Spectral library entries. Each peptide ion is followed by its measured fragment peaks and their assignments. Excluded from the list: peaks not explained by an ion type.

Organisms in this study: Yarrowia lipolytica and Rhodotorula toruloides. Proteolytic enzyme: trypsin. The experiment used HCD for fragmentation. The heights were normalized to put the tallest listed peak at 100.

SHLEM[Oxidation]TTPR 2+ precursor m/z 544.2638
-----
197.1018 [13] [a2]
207.0847 [4] [b2-H2O]
225.0967 [100] [b2]
255.1445 [6] [y2-NH3]
272.1724 [6] [y2]
338.1805 [29] [b3]
467.2198 [8] [b4]
468.7464 [5] [y8-CH4SO²⁺]
474.2684 [7] [y4]
500.7466 [19] [y8²⁺]
512.2633 [61] [precursor-CH4SO²⁺]
557.3056 [7] [y5-CH4SO]
621.3040 [7] [y5]
686.3441 [24] [y6-CH4SO]
750.3424 [32] [y6]
799.4285 [38] [y7-CH4SO]
863.4254 [72] [y7]
-----
Certainty: 0.99

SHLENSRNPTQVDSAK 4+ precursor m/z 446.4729
-----
110.0707 [19] [Imm-H]
129.1019 [18] [y1-H2O]
130.0853 [17] [y1-NH3]
147.1111 [21] [y1]
197.1025 [13] [a2]
218.1486 [10] [y2]
225.0965 [39] [b2]
305.1807 [13] [y3]
338.1819 [14] [b3]
420.2074 [38] [y4]
461.2085 [12] [b8-NH3²⁺]
469.7256 [100] [b8²⁺]
519.2751 [33] [y5]
559.7680 [33] [b10-H2O²⁺]
568.7721 [16] [b10²⁺]
630.3042 [28] [y6-NH3]
647.3354 [36] [y6]
714.3472 [14] [y13-H2O²⁺]
-----
Certainty: 0.99

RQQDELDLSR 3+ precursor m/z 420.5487
-----
157.1077 [5] [y1-H2O]
158.0922 [6] [y1-NH3]
173.1272 [28] [internal LS-CO]
175.1177 [37] [y1]
201.1218 [32] [internal LS]
207.1141 [5] [b3²⁺]
245.1242 [12] [y2-NH3]
256.1158 [9] [b4-NH3²⁺]
262.1498 [29] [y2]
268.1391 [6] [b2-NH3]
285.1658 [21] [b2]
357.2243 [5] [y3-H2O]
375.2334 [58] [y3]
413.2253 [17] [b3]
490.2608 [100] [y4]
511.2279 [11] [b4-NH3]
528.2519 [58] [b4]
603.3438 [42] [y5]
629.3004 [16] [a5]
640.2659 [8] [b5-NH3]
657.2940 [92] [b5]
732.3817 [11] [y6]
770.3811 [8] [b6]
885.4092 [7] [b7]
-----
Certainty: 0.99

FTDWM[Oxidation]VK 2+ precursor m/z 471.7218
-----
120.0803 [100] [Imm-F]
129.1017 [4] [y1-H2O]
130.0862 [3] [y1-NH3]
147.1125 [6] [y1]
159.0914 [5] [Imm-W]
221.1281 [42] [a2]
231.1120 [3] [b2-H2O]
246.1808 [4] [y2]
249.1235 [14] [b2]
334.1246 [2] [internal WM[Oxidation]]
346.1389 [3] [b3-H2O]
364.1521 [2] [b3]
393.2161 [8] [y3]
398.1876 [3] [y6²⁺]
449.1479 [5] [internal DWM[Oxidation]]
462.7182 [5] [precursor-H2O²⁺]
515.2974 [8] [y4-CH4SO]
550.1964 [3] [internal TDWM[Oxidation]]
579.2966 [20] [y4]
630.3245 [25] [y5-CH4SO]
694.3229 [71] [y5]
731.3722 [19] [y6-CH4SO]
777.3602 [3] [y6-H2O]
795.3700 [54] [y6]
-----
Certainty: 0.99

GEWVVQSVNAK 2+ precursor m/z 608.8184
-----
129.1017 [10] [y1-H2O]
130.0858 [2] [y1-NH3]
147.1121 [5] [y1]
159.0762 [8] [a2]
159.0912 [72] [Imm-W]
186.0867 [1] [internal NA]
187.0704 [8] [b2]
199.1449 [2] [internal VV]
218.1487 [5] [y2]
228.1335 [2] [internal VQ]
258.1596 [19] [internal WV-CO]
286.1540 [11] [internal WV]
315.1659 [5] [y3-NH3]
332.1926 [14] [y3]
355.1411 [5] [b3-H2O]
373.1502 [45] [b3]
385.2210 [2] [internal WVV]
431.2604 [7] [y4]
444.2234 [8] [a4]
472.2184 [19] [b4]
507.2739 [7] [y9-NH3²⁺]
515.7869 [9] [y9²⁺]
518.2927 [24] [y5]
543.2905 [2] [a5]
571.2896 [4] [b5]
600.3048 [2] [precursor-NH3²⁺]
628.3394 [6] [y6-H2O]
629.3250 [12] [y6-NH3]
646.3505 [37] [y6]
699.3502 [2] [b6]
727.4056 [1] [y7-H2O]
728.3898 [3] [y7-NH3]
745.4185 [100] [y7]
844.4874 [42] [y8]
1030.5635 [15] [y9]
-----
Certainty: 0.99